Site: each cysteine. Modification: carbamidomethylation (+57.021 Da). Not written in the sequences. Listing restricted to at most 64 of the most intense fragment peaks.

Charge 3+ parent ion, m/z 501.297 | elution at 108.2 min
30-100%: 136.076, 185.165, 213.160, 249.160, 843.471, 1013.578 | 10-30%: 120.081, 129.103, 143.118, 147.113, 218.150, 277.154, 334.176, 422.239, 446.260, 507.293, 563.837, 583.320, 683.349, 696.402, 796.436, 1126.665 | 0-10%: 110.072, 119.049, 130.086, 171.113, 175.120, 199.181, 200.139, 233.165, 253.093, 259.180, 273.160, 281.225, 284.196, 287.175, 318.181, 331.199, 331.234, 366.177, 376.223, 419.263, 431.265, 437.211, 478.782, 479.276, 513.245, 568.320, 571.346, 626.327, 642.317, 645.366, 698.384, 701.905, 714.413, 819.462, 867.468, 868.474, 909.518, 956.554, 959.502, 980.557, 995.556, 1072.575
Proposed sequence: VLYLGLFLHDIAK
Probability correct: 99%
Also possible: nothing close
Elemental formula: C74H116N16O17
Calculated monoisotopic mass: 1500.8704 Da
Intensity explained: 88%
Bond coverage: 12 of 12
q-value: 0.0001
Precursor neutral mass: 1500.869 Da
Marked peaks:
| m/z | ion |
|---|---|
| 147.113 | y(1) |
| 218.150 | y(2) |
| 331.234 | y(3) |
| 446.260 | y(4) |
| 583.320 | y(5) |
| 696.402 | y(6) |
| 843.471 | y(7) |
| 422.239 | y(7)++ |
| 956.554 | y(8) |
| 478.782 | y(8)++ |
| 1013.578 | y(9) |
| 507.293 | y(9)++ |
| 1126.665 | y(10) |
| 563.837 | y(10)++ |
| 645.366 | y(11)++ |
| 701.905 | y(12)++ |
| 213.160 | b(2) |
| 376.223 | b(3) |
| 129.103 | y(1)-H2O |
| 130.086 | y(1)-NH3 |
| 200.139 | y(2)-H2O |
| 185.165 | a(2) |
| 143.118 | int LG-CO |
| 171.113 | int LG |
| 249.160 | int LY-CO |
| 253.093 | int HD |
| 277.154 | int LY |
| 284.196 | int LGL |
| 318.181 | int GLF |
| 334.176 | int YLG |
| 366.177 | int LHD |
| 431.265 | int LGLF |
| 437.211 | int HDIA |
| 513.245 | int FLHD |
| 110.072 | Imm-H |
| 120.081 | Imm-F |
| 136.076 | Imm-Y |

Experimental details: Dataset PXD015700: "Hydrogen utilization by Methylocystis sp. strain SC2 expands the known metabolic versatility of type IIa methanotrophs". Source species: Methylocystis hydrogenophila. Conditions of this sample: strain: SC2; material: cells. Proteolysis was carried out with trypsin. Analysis was carried out on Q Exactive.